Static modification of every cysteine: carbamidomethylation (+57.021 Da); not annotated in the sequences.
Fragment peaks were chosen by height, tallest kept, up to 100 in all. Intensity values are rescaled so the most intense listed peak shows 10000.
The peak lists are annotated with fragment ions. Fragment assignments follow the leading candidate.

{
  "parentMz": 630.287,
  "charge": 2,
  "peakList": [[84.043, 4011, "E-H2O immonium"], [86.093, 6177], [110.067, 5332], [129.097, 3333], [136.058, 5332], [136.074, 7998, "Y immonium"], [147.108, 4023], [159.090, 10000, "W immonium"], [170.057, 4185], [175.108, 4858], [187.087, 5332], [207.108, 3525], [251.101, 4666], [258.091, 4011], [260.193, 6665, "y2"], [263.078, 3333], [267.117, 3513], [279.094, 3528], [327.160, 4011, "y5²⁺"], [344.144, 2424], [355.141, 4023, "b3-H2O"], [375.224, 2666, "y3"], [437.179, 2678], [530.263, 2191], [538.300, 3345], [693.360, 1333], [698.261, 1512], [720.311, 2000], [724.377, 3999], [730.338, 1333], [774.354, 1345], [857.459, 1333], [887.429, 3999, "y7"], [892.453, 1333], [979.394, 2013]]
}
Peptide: EGWYADYDLK, strong
Modified residues: none | Chemical formula: C59H78N12O19 | Theoretical neutral mass: 1258.5506 Da | Backbone bonds with an ion: 4 of 9 | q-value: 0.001 | Precursor neutral mass: 1258.559 Da

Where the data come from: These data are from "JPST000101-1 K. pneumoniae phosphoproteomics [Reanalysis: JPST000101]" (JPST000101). The analysed material came from Klebsiella pneumoniae. Experimental condition: extract: phosphopeptide enrichment. Peptides were generated by digestion with trypsin. Instrument of acquisition: TripleTOF 5600.